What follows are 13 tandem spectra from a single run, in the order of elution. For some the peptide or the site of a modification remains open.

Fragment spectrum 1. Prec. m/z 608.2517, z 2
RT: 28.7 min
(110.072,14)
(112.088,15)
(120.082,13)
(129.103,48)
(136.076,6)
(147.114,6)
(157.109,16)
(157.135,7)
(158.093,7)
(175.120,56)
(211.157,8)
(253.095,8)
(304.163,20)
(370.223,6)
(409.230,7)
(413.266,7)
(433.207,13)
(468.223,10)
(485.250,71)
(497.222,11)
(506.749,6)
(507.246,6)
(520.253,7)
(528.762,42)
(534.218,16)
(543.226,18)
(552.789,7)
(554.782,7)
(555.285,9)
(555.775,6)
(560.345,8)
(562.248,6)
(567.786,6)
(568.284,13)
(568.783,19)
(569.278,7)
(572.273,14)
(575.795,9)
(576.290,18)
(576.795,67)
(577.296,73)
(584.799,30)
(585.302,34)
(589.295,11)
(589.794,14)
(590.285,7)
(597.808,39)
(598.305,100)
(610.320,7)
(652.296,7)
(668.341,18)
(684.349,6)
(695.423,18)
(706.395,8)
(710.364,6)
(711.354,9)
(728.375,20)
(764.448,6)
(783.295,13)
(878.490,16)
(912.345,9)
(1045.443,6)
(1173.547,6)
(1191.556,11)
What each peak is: -
ID: not identified

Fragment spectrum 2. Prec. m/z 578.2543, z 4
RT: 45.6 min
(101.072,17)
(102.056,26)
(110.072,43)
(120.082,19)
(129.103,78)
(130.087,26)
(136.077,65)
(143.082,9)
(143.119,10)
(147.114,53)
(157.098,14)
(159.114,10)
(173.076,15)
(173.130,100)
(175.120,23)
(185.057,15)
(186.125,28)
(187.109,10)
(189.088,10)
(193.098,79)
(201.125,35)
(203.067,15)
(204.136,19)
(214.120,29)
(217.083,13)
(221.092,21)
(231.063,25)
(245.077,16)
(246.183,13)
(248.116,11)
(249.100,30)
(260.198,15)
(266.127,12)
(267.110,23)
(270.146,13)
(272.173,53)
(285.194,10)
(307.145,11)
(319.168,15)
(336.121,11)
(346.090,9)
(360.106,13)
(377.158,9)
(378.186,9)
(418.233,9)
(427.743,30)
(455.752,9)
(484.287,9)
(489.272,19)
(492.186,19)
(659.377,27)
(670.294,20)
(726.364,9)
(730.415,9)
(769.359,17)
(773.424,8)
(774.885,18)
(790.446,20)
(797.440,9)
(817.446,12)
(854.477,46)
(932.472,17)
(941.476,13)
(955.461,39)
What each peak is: 147.114 [y1 +K] | 260.198 [y2 +L] | 854.477 [y8] | 427.743 [y8^2+] | 484.287 [y9^2+ +L] | 266.127 [b2 +QH] | 129.103 [y1-18] | 130.087 [y1-17] | 248.116 [b2-18] | 249.100 [b2-17] | 377.158 [b3-17] | 492.186 [b4-17] | 101.072 [a1] | 346.090 [int DDD] | 360.106 [int DED] | 102.056 [imm E] | 110.072 [imm H]
ID: QHQDEDDDDDELPSHSSVLK isolated at M+1 [fairly confident]
Theoretical neutral mass: 2307.9727 Da | Source protein: Polyamine acetyltransferase (CAALFM_C114500CA, A0A1D8PFY0) | Protein's organism: Candida albicans | Order taken from the database: Q1-H2, Q3-E11, P13-V18

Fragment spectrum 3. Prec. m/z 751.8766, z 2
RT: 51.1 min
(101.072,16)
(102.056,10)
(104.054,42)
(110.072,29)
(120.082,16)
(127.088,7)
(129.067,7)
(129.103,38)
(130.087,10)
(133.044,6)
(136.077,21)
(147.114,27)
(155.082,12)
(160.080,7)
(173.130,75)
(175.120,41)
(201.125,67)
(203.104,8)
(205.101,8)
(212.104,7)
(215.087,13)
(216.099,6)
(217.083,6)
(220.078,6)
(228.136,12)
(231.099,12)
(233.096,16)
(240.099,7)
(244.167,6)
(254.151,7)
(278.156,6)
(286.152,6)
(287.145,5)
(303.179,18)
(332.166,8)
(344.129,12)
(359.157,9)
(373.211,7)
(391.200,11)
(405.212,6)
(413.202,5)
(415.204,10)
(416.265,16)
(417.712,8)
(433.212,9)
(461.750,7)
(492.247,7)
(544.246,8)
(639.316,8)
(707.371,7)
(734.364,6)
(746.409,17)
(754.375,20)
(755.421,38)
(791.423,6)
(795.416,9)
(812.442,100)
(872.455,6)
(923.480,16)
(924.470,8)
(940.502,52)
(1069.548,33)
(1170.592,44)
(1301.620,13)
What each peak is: 175.120 [y1 +R] | 303.179 [y2 +Q] | 416.265 [y3 +I] | 755.421 [y6 +PNQ] | 812.442 [y7 +G] | 940.502 [y8 +Q] | 1069.548 [y9 +E] | 1170.592 [y10 +T] | 201.125 [b2 +SL] | 332.166 [b3 +M] | 433.212 [b4 +T] | 286.152 [y2-17] | 795.416 [y7-17] | 923.480 [y8-17] | 415.204 [b4-18] | 544.246 [b5-18] | 173.130 [a2] | 127.088 [int GP-28] | 155.082 [int GP] | 203.104 [int TE-28] | 205.101 [int MT-28] | 212.104 [int PN] | 215.087 [int MT-18] | 231.099 [int TE] | 233.096 [int MT] | 359.157 [int TEQ] | 101.072 [imm Q] | 102.056 [imm E] | 104.054 [imm M]
ID: SLMTEQGPNQIQR isolated at M+1 [confident]
Theoretical neutral mass: 1500.7355 Da | Source protein: Dilute domain-containing protein (CAALFM_C104860WA, A0A1D8PDE5) | Protein's organism: Candida albicans | Order taken from the database: S1-L2, P8-Q10

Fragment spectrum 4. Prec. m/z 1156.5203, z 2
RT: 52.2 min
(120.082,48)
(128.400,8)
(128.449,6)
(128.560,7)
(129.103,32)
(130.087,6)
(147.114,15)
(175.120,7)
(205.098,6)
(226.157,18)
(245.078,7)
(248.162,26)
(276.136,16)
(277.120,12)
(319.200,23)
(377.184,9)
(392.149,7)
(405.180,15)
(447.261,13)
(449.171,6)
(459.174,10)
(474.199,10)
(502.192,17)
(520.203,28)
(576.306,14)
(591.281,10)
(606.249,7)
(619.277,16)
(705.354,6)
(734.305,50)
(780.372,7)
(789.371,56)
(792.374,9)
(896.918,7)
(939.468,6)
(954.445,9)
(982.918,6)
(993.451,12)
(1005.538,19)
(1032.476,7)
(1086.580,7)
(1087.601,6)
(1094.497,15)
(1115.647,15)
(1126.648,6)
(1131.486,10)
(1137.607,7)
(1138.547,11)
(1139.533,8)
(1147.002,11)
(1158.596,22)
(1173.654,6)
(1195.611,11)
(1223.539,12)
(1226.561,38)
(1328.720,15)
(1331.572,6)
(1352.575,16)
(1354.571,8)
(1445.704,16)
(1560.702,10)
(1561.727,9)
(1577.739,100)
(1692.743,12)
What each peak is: 147.114 [y1 +K] | 248.162 [y2 +T] | 319.200 [y3 +A] | 447.261 [y4 +Q] | 576.306 [y5 +E] | 705.354 [y6 +E] | 792.374 [y7 +S] | 993.451 [y9 +SN] | 1094.497 [y10 +T] | 1223.539 [y11 +E] | 1352.575 [y12 +E] | 1577.739 [y14 +PK] | 789.371 [y14^2+] | 1692.743 [y15 +D] | 276.136 [b3 +AGF] | 405.180 [b4 +E] | 520.203 [b5 +D] | 619.277 [b6 +V] | 734.305 [b7 +D] | 129.103 [y1-18] | 130.087 [y1-17] | 1560.702 [y14-17] | 780.372 [y14-18^2+] | 502.192 [b5-18] | 377.184 [a4] | 591.281 [a6] | 1147.002 [precursor-18^2+] | 205.098 [int GF] | 226.157 [int PK] | 245.078 [int ED] | 277.120 [int FE] | 392.149 [int FED] | 449.171 [int GFED] | 459.174 [int EDVD] | 120.082 [imm F]
ID: AGFEDVDPKEETSNSEEQATK isolated at M+1 [confident]
Theoretical neutral mass: 2310.0135 Da | Source protein: Mitochondrial import inner membrane translocase subunit TIM50 (TIM50, Q59W44) | Protein's organism: Candida albicans | Order taken from the database: A1-F3, P8-K9, S13-N14

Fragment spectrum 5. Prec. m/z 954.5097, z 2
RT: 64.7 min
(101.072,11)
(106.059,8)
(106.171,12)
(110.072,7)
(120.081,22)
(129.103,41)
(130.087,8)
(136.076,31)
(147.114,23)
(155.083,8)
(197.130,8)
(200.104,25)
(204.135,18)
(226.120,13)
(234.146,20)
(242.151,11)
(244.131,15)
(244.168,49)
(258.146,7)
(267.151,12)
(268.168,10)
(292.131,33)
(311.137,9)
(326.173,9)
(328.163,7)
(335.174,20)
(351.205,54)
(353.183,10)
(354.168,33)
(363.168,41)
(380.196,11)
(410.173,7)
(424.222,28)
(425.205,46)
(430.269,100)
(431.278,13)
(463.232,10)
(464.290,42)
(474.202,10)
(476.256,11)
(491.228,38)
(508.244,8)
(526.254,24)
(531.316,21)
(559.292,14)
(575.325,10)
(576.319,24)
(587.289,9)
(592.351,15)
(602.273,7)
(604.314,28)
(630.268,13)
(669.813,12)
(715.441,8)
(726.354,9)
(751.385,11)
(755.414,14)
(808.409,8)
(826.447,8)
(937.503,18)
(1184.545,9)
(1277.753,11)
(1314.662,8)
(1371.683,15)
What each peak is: 147.114 [y1 +K] | 244.168 [y2 +P] | 1277.753 [y13] | 630.268 [b5] | 1184.545 [b11] | 669.813 [b13^2+ +PG] | 726.354 [b14^2+ +I] | 129.103 [y1-18] | 130.087 [y1-17] | 602.273 [a5] | 110.072 [imm H]
ID: EEPHHPSLAGEPGIVIPK isolated at M+1 [tentative]

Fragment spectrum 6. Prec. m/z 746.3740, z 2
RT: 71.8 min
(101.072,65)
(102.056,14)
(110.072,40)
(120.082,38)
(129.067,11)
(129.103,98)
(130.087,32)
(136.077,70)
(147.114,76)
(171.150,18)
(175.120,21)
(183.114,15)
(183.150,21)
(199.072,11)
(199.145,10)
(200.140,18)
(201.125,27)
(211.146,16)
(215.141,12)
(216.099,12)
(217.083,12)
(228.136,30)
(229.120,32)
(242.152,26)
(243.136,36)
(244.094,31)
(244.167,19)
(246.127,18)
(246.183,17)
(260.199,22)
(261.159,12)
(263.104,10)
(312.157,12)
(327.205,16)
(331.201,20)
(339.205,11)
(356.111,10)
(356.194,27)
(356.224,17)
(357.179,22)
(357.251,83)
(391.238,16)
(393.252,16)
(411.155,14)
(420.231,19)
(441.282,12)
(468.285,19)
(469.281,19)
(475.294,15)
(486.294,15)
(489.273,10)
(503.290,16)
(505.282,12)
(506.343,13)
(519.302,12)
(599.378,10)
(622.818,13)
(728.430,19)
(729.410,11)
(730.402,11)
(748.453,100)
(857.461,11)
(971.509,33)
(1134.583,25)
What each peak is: 147.114 [y1 +K] | 260.199 [y2 +L] | 357.251 [y3 +P] | 486.294 [y4 +E] | 599.378 [y5 +I] | 728.430 [y6 +E] | 857.461 [y7 +E] | 971.509 [y8 +N] | 1134.583 [y9 +Y] | 229.120 [b2 +LD] | 357.179 [b3 +Q] | 129.103 [y1-18] | 130.087 [y1-17] | 468.285 [y4-18] | 420.231 [y7-18^2+] | 622.818 [y10-18^2+] | 201.125 [a2] | 101.072 [imm Q] | 102.056 [imm E] | 136.077 [imm Y]
ID: LDQYNEEIEPLK isolated at M+1 [confident]
Theoretical neutral mass: 1489.7300 Da | Source protein: GTP:AMP phosphotransferase, mitochondrial (ADK2, A0A1D8PQH7) | Protein's organism: Candida albicans | Order taken from the database: L1-D2

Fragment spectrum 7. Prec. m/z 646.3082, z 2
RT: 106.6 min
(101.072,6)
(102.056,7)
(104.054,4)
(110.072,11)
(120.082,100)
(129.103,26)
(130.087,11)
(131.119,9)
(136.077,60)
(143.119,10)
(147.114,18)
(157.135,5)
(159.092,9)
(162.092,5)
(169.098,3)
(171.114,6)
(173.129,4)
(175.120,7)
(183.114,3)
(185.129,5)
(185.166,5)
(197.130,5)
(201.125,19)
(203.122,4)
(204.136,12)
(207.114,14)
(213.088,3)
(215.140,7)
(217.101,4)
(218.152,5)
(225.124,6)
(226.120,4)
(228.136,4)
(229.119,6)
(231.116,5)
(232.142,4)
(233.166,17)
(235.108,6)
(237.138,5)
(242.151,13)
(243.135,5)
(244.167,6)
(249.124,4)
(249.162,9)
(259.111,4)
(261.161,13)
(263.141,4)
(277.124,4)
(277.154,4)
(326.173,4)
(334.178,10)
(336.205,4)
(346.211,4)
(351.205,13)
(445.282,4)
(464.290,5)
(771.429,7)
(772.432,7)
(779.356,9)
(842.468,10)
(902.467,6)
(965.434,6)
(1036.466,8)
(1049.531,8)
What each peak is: 147.114 [y1 +K] | 204.136 [y2 +G] | 351.205 [y3 +F] | 464.290 [y4 +L] | 235.108 [b2 +FS] | 129.103 [y1-18] | 130.087 [y1-17] | 334.178 [y3-17] | 217.101 [b2-18] | 207.114 [a2] | 120.082 [imm F]
ID: FSTDDNFLFGK isolated at M+1 [confident]
Theoretical neutral mass: 1289.5928 Da | Source protein: Alpha-1,2-mannosyltransferase MNN2 (MNN2, Q59WF4) | Protein's organism: Candida albicans | Order taken from the database: F1-S2, T3-F7

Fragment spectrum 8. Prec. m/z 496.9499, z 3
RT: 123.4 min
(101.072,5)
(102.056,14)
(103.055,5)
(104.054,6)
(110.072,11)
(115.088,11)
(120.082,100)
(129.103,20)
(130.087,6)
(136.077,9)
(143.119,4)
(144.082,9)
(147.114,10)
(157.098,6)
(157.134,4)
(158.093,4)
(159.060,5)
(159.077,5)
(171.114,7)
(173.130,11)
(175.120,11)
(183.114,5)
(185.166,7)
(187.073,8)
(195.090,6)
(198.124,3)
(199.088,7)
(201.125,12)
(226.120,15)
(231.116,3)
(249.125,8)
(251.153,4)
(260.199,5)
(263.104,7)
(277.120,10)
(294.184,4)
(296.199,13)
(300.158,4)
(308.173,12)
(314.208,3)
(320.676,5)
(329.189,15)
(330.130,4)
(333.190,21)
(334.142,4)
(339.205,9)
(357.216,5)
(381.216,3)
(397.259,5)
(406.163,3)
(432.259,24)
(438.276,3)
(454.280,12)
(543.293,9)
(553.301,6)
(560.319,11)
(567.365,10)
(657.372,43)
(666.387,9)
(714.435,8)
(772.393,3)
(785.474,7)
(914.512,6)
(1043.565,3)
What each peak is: 175.120 [y1 +R] | 333.190 [y3 +GT] | 432.259 [y4 +V] | 560.319 [y5 +Q] | 657.372 [y6 +P] | 329.189 [y6^2+] | 772.393 [y7 +D] | 201.125 [b2 +LS] | 314.208 [b3 +L] | 158.093 [y1-17] | 543.293 [y5-17] | 320.676 [y6-17^2+] | 183.114 [b2-18] | 296.199 [b3-18] | 173.130 [a2] | 129.103 [int VG-28] | 157.098 [int VG] | 159.077 [int GT] | 198.124 [int PQ-28] | 226.120 [int PQ] | 263.104 [int FD] | 357.216 [int SLVG] | 101.072 [imm Q] | 120.082 [imm F]
ID: LSLVGVFDPQVGTR isolated at M+1 [confident]
Theoretical neutral mass: 1486.8144 Da | Source protein: Acyl-coenzyme A oxidase (POX1-3, Q5AJD9) | Protein's organism: Candida albicans | Order taken from the database: L1-S2, V4-F7, G12-T13

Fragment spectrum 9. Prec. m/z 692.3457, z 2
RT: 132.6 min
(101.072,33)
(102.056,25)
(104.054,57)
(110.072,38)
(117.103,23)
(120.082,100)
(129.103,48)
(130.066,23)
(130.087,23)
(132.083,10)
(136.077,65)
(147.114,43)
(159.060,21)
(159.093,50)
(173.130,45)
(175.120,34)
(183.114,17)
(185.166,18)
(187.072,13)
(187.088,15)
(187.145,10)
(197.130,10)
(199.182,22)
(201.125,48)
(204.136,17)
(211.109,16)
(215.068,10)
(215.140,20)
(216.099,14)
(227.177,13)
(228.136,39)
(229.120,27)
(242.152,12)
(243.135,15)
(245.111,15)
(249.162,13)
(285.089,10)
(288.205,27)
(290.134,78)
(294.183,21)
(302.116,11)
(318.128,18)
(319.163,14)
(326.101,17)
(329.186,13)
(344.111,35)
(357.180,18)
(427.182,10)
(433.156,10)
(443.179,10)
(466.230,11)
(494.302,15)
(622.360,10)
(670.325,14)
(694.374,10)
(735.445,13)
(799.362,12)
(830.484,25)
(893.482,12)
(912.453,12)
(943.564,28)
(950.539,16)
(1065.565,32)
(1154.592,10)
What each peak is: 147.114 [y1 +K] | 294.183 [y2 +F] | 494.302 [y4 +SL] | 622.360 [y5 +Q] | 735.445 [y6 +L] | 950.539 [y8 +SQ] | 1065.565 [y9 +D] | 318.128 [b2 +MW] | 433.156 [b3 +D] | 129.103 [y1-18] | 130.087 [y1-17] | 290.134 [a2] | 329.186 [int SQL] | 101.072 [imm Q] | 104.054 [imm M] | 120.082 [imm F] | 159.093 [imm W]
ID: MWDSQLQSLFK isolated at M+1 [confident]
Theoretical neutral mass: 1381.6700 Da | Source protein: Exocyst complex component EXO84 (EXO84, Q59XM1) | Protein's organism: Candida albicans | Order taken from the database: M1-W2, S4-Q5, S8-L9

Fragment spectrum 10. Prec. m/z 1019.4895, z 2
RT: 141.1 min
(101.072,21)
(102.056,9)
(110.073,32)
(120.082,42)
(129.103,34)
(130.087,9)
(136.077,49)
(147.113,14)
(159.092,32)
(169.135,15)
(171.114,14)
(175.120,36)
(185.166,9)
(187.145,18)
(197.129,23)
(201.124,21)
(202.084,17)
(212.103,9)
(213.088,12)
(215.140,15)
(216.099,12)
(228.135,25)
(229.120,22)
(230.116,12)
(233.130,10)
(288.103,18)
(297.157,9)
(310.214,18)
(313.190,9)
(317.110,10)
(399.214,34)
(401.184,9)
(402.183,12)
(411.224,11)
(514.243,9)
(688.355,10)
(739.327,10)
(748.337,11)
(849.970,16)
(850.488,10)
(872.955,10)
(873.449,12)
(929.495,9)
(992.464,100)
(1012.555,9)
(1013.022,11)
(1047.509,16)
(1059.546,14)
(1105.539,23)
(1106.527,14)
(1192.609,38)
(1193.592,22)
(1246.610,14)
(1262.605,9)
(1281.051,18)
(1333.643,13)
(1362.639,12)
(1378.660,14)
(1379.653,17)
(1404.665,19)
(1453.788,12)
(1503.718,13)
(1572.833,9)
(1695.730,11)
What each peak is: 175.120 [y1 +R] | 399.214 [y3 +SH] | 514.243 [y4 +D] | 748.337 [y6 +SF] | 992.464 [y8 +PF] | 1105.539 [y9 +L] | 1378.660 [y11 +WS] | 229.120 [b2 +LD] | 201.124 [a2] | 317.110 [int NSD] | 110.073 [imm H] | 120.082 [imm F] | 159.092 [imm W] | 1379.653 [y11 isotope]
ID: LDINSDWSLPFSFDSHR isolated at M+2 [confident]
Theoretical neutral mass: 2034.9436 Da | Source protein: Glucosidase II subunit alpha (ROT2, Q5A4X3) | Protein's organism: Candida albicans | Order taken from the database: L1-D2, I3-D6, W7-S8, P10-F11, S12-F13, S15-H16

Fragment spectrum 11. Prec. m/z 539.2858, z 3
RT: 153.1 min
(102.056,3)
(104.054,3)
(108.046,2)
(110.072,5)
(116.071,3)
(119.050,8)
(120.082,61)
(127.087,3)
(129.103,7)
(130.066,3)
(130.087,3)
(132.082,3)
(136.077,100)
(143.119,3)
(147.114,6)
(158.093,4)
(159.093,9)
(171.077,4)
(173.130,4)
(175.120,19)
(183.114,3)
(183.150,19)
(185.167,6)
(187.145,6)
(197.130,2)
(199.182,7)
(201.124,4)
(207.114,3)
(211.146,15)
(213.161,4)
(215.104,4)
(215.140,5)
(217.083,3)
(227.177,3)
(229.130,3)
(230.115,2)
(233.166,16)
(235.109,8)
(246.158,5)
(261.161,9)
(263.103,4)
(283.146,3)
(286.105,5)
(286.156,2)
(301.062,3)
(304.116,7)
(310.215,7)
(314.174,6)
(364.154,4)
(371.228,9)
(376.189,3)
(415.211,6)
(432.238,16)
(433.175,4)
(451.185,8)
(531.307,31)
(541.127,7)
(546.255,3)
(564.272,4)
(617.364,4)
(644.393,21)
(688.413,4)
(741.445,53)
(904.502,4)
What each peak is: 175.120 [y1 +R] | 246.158 [y2 +A] | 432.238 [y3 +W] | 531.307 [y4 +V] | 644.393 [y5 +L] | 741.445 [y6 +P] | 371.228 [y6^2+] | 904.502 [y7 +Y] | 261.161 [b2 +IF] | 564.272 [b5 +STD] | 158.093 [y1-17] | 229.130 [y2-17] | 415.211 [y3-17] | 546.255 [b5-18] | 233.166 [a2] | 183.150 [int PL-28] | 185.167 [int LV-28] | 207.114 [int FS-28] | 211.146 [int PL] | 213.161 [int LV] | 217.083 [int TD] | 235.109 [int FS] | 263.103 [int DF] | 286.105 [int STD-18] | 286.156 [int VW] | 304.116 [int STD] | 310.215 [int PLV] | 364.154 [int TDF] | 451.185 [int FSTD] | 120.082 [imm F] | 136.077 [imm Y] | 159.093 [imm W]
ID: IFSTDFYPLVWAR isolated at M+1 [confident]
Theoretical neutral mass: 1613.8242 Da | Source protein: Ubiquinone biosynthesis monooxygenase COQ6, mitochondrial (COQ6, Q5AHZ4) | Protein's organism: Candida albicans | Order taken from the database: I1-F2, S3-D5

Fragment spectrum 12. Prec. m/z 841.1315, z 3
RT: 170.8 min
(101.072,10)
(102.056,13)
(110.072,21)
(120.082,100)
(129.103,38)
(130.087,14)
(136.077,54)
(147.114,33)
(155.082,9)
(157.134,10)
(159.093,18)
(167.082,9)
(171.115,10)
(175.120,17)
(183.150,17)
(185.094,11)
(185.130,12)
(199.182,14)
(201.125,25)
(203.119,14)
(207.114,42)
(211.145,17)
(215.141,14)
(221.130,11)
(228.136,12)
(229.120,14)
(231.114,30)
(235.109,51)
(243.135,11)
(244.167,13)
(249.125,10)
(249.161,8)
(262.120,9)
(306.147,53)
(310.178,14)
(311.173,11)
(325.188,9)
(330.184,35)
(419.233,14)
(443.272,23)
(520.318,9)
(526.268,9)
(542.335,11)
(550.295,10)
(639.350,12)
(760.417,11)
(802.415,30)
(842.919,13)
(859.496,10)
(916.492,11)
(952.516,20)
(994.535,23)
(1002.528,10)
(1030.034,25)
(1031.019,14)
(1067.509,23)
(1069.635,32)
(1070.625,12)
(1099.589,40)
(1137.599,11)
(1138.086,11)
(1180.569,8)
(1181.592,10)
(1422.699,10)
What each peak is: 147.114 [y1 +K] | 310.178 [y2 +Y] | 952.516 [y8] | 916.492 [y16^2+] | 994.535 [y18^2+ +GV] | 235.109 [b2 +SF] | 306.147 [b3 +A] | 419.233 [b4 +L] | 129.103 [y1-18] | 130.087 [y1-17] | 207.114 [a2] | 102.056 [imm E] | 110.072 [imm H] | 120.082 [imm F] | 136.077 [imm Y]
ID: SFALLGVLDSALDKHPGLFEVYK isolated at M+2 [fairly confident]
Theoretical neutral mass: 2518.3472 Da | Source protein: Gcn1p (GCN1, A0A1D8PIR2) | Protein's organism: Candida albicans | Order taken from the database: S1-F2, G6-V7, L8-H15, P16-V21

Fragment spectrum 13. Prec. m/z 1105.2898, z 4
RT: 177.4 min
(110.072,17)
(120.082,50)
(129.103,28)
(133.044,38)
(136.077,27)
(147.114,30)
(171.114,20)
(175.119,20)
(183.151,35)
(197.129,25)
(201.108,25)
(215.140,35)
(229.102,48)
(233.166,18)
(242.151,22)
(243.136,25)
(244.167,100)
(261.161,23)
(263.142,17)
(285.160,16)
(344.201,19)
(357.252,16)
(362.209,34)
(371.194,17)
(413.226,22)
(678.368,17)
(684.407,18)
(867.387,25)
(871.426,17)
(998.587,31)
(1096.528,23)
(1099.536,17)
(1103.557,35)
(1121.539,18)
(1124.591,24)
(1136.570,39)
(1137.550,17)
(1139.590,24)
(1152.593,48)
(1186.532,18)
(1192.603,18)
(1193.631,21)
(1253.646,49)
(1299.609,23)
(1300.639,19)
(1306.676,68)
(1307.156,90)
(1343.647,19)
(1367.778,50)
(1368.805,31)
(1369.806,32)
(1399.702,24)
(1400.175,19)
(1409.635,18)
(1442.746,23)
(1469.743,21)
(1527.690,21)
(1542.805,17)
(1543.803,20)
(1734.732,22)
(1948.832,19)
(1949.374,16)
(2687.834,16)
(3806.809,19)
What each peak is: 147.114 [y1 +K] | 244.167 [y4^2+ +NLL] | 998.587 [y9] | 1442.746 [y13] | 1136.570 [y20^2+] | 1307.156 [y23^2+ +PMI] | 1399.702 [y25^2+ +NA] | 261.161 [b2 +LF] | 362.209 [b3 +T] | 129.103 [y1-18] | 344.201 [b3-18] | 1343.647 [b12-18] | 233.166 [a2] | 242.151 [int LGA] | 285.160 [int VNA] | 371.194 [int LQE] | 413.226 [int APMI] | 110.072 [imm H] | 120.082 [imm F] | 133.044 [imm C(cam)] | 136.077 [imm Y]
ID: LFTLQEVEC[Carbamidomethyl]LGAC[Carbamidomethyl]VNAPMIAIN[Deamidated]DDYHEDLSPEATINLLK [doubtful]; or LFTLQEVEC[Carbamidomethyl]LGAC[Carbamidomethyl]VN[Deamidated]APMIAINDDYHEDLSPEATINLLK [doubtful]; or LFTLQ[Deamidated]EVEC[Carbamidomethyl]LGAC[Carbamidomethyl]VNAPMIAINDDYHEDLSPEATINLLK [doubtful]

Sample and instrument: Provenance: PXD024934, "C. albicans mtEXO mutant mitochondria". The sample was prepared from Candida albicans. The peptides come from proteins digested with trypsin. Spectra were recorded on LTQ Orbitrap Elite using HCD fragmentation.